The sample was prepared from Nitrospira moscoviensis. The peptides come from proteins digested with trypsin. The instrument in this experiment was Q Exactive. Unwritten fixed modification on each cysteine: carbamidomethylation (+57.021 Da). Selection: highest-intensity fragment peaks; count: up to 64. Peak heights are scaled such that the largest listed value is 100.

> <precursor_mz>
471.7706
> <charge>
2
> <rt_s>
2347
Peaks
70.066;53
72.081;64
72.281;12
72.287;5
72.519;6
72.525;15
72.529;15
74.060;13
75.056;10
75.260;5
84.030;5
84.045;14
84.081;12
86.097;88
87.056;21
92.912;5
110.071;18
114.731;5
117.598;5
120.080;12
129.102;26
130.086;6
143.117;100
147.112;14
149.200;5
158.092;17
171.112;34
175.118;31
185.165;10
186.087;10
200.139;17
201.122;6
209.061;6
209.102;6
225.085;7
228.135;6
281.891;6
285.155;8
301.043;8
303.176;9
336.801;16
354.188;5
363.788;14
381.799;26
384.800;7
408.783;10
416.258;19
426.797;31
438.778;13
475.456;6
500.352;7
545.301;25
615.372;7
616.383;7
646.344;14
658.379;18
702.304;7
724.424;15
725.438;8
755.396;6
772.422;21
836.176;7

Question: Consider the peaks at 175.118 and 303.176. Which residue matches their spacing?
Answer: The gap equals 128.058 and corresponds to glutamine (Q), which has a residue mass of 128.059.

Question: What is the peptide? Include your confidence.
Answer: GINLEIQR, probability 99%

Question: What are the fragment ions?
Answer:
ion	m/z
E-H2O immonium	84.045
L/I immonium	86.097
N immonium	87.056
a2+	143.117
y1-NH3+	158.092
b2+	171.112
y1+	175.118
b3+	285.155
y2+	303.176
y3+	416.258
y4+	545.301
y5+	658.379
y6-NH3+	755.396
y6+	772.422

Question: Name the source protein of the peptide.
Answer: Lipoprotein-releasing system, ATP-binding protein LolD (lolD, A0A0K2GCM8), residues 23 to 30.